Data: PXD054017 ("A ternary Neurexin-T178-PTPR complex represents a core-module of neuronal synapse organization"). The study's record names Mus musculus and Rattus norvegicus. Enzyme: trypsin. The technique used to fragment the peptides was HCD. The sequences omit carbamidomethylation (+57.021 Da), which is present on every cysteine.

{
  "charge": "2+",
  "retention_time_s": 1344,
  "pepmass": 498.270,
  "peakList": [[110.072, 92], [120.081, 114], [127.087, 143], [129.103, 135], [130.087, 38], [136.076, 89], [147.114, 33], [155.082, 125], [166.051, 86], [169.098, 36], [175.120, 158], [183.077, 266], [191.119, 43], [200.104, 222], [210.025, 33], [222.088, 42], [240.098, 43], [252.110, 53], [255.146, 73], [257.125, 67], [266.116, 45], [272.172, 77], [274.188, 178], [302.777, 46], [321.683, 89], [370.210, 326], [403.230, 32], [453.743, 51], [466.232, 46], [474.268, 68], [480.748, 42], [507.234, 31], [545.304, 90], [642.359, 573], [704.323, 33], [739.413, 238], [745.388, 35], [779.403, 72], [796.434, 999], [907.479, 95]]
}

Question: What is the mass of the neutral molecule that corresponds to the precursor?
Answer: 994.525 Da, found by subtracting 1.00728 from the m/z and multiplying the difference by 2.

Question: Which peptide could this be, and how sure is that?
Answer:
- AQGPPAAEVR (99%)

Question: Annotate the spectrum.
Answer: 175.120 y1, 274.188 y2, 403.230 y3, 474.268 y4, 545.304 y5, 642.359 y6, 321.683 y6²⁺, 739.413 y7, 370.210 y7²⁺, 796.434 y8, 200.104 b2, 257.125 b3, 779.403 y8-NH3, 453.743 y9-H2O²⁺, 183.077 b2-NH3, 240.098 b3-NH3, 127.087 int GP-CO, 155.082 int GP, 169.098 int PA, 466.232 int PPAAE

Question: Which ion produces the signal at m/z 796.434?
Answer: m/z 796.434: y8, the last 8 residues (GPPAAEVR), charge 1+.

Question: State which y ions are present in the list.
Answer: y1, y2, y3, y4, y5, y6, y7 and y8.